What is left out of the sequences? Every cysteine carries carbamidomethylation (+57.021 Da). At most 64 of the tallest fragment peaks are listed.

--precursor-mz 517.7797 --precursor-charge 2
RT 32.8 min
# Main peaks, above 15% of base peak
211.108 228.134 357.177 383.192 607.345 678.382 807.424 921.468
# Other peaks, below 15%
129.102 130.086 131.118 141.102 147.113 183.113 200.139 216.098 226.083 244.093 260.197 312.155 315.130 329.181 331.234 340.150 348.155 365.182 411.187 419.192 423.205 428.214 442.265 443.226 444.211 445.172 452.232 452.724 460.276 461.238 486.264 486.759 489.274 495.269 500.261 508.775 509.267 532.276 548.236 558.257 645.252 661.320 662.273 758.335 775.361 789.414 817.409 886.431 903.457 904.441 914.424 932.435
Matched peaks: y1-H2O (129.102); y1-NH3 (130.086); y1 (147.113); a2 (200.139); b2-NH3 (211.108); internal NE-CO (216.098); internal NE-H2O (226.083); b2 (228.134); internal NE (244.093); y2 (260.197); internal NEA (315.130); a3 (329.181); y3 (331.234); b3-NH3 (340.150); internal EAF (348.155); b3 (357.177); b4-NH3 (411.187); internal AFEA (419.192); b4 (428.214); y4-H2O (442.265); y8-H2O++ (452.232); y8-NH3++ (452.724); y4 (460.276); y8++ (461.238); prec-H2O++ (508.775); prec-NH3++ (509.267); b5-NH3 (558.257); y5 (607.345); y6 (678.382); b7-NH3 (758.335); b7 (775.361); y7-H2O (789.414); y7 (807.424); y8-H2O (903.457); y8-NH3 (904.441); y8 (921.468)
Possible sequences:
1) INEAFEALK: 0.99
Modifications: none; Bonds covered: 8 of 8; Order taken from the database: none

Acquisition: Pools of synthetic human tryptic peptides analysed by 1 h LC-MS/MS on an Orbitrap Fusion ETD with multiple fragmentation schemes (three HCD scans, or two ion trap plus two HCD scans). Precursor fragmentation: HCD. No biological sample was used; the peptides were synthesised.